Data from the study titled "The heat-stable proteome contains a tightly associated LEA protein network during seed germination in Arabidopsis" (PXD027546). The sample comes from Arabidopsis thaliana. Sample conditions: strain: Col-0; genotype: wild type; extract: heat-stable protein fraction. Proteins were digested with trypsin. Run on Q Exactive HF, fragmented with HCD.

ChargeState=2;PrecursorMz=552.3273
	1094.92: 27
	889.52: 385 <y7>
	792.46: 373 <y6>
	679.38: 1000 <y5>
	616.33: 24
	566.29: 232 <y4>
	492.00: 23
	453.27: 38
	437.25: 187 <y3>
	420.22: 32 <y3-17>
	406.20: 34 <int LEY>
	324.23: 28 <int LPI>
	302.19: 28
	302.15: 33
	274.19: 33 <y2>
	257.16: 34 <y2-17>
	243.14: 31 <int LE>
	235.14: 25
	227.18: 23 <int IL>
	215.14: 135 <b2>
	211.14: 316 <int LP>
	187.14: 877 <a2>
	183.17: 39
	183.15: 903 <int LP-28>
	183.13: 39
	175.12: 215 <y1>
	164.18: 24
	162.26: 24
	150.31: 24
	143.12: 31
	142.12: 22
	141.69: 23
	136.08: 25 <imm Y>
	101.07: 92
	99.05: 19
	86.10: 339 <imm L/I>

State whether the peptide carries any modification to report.
No, nothing to report.

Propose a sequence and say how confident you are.
TLPILEYVR
How sure: 0.99
Also possible: none in contention

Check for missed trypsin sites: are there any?
No missed sites.

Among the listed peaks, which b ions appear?
b2.